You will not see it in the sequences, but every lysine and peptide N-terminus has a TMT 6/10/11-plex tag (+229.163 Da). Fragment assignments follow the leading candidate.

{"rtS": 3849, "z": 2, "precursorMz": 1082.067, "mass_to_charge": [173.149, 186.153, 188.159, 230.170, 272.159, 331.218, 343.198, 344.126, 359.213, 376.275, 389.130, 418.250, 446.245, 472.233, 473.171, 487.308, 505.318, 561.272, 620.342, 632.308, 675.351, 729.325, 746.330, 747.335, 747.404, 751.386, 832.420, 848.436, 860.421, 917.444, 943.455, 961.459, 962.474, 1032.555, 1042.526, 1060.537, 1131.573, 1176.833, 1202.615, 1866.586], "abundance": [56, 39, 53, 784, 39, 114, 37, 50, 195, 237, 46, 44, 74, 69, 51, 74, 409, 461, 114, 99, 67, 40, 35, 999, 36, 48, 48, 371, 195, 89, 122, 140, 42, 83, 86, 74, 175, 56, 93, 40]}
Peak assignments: y1 at 376.275 | y2 at 505.318 | y3 at 620.342 | y4 at 751.386 | y5 at 848.436 | y7 at 1032.555 | b1 at 359.213 | b2 at 446.245 | b3 at 561.272 | b4 at 632.308 | b5 at 747.335 | b6 at 860.421 | b7 at 961.459 | b8 at 1060.537 | b9 at 1131.573 | b10 at 1202.615 | y2-H2O at 487.308 | b5-H2O at 729.325 | b7-H2O at 943.455 | b8-H2O at 1042.526 | a1 at 331.218 | a2 at 418.250 | a6 at 832.420 | int TVA at 272.159 | int TVAA at 343.198 | int PMD at 344.126 | int SDAD at 389.130 | int PMDE at 473.171 | intact tag at 230.170
Sequences that fit:
1) ESDADITVAALPMDEK, probability 99%
Formula: C87[13C]8H157N19[15N]2O33S
Explained intensity: 90%
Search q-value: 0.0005
Source protein: Glucose-1-phosphate adenylyltransferase (agpS2, Q43816)
Measured neutral mass: 2162.119 Da
Residues the ladder does not order: none

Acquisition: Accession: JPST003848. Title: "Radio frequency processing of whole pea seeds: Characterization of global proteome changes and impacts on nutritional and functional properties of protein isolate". Organism: Lathyrus oleraceus subsp. oleraceus. Sample details: material: seed protein isolate. Protein digestion was performed with trypsin. The fragmentation method was HCD, and the measurements were made on Q Exactive.